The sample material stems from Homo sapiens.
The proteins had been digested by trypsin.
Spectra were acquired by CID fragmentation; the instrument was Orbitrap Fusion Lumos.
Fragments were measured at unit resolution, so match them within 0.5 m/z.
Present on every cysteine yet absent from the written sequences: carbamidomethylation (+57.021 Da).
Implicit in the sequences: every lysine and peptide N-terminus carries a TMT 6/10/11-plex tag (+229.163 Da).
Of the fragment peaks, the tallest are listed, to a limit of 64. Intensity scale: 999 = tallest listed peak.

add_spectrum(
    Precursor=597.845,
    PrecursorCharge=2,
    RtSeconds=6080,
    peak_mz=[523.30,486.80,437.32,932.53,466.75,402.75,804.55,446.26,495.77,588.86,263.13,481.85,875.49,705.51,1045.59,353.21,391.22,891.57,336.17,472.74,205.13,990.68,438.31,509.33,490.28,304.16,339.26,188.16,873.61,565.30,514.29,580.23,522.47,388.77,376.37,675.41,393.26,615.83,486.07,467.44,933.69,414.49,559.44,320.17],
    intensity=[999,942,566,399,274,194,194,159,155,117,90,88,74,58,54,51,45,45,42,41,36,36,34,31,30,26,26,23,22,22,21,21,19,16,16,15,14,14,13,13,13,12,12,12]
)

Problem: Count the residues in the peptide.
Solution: 9 residues in total.

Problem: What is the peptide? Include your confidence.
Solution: HAGPIVSVW
Estimated confidence: 99%
Also possible: none close

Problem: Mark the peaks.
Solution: 188.16 (y1-NH3); 205.13 (y1); 304.16 (y2); 339.26 (a1); 353.21 (b5(2+)); 391.22 (y3); 402.75 (b6(2+)); 437.32 (b7-H2O(2+)); 438.31 (b2); 446.26 (b7(2+)); 486.80 (b8-H2O(2+)); 490.28 (y4); 495.77 (b8(2+)); 588.86 (prec-H2O(2+)); 705.51 (b5); 804.55 (b6); 873.61 (b7-H2O); 891.57 (b7); 990.68 (b8)

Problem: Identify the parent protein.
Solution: Regulation of nuclear pre-mRNA domain-containing protein 1B (RPRD1B, Q9NQG5), residues 36 to 44.

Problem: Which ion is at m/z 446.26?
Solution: m/z 446.26, ion b7(2+), the first 7 residues (HAGPIVS), charge 2+.

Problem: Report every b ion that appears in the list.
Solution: b2, b5, b6, b7 and b8.